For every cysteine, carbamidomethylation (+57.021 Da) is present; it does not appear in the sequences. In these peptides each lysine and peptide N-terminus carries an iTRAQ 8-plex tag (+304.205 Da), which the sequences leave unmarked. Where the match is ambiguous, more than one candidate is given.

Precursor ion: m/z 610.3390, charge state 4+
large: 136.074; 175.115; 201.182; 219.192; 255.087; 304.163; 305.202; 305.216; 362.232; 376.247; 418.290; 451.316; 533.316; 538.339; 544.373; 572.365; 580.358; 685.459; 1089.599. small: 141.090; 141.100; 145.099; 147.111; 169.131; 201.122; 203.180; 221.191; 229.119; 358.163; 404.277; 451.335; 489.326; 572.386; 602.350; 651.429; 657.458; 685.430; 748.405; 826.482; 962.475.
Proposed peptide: AISDGVDILDCPVQLSK, 0.90
Modifications: only the fixed ones
Mass error: -3.2 ppm
Share of listed intensity explained: 16%
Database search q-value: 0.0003
Observed mass: 2437.327 Da
Order not shown by the fragments: S3-G5, V6-Q14
Explained peaks: 376.247 [b1], 451.316 [y1], 489.326 [b2], 538.339 [y2], 651.429 [y3], 748.405 [b5]

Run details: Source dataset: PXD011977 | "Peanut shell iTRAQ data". The sample comes from Arachis hypogaea. Sample conditions: run type: fraction series; material: shell; extract: high-pH reversed-phase peptide fraction; itraq channels: mixed treatment conditions. The proteins had been digested by trypsin. Acquired on TripleTOF 5600.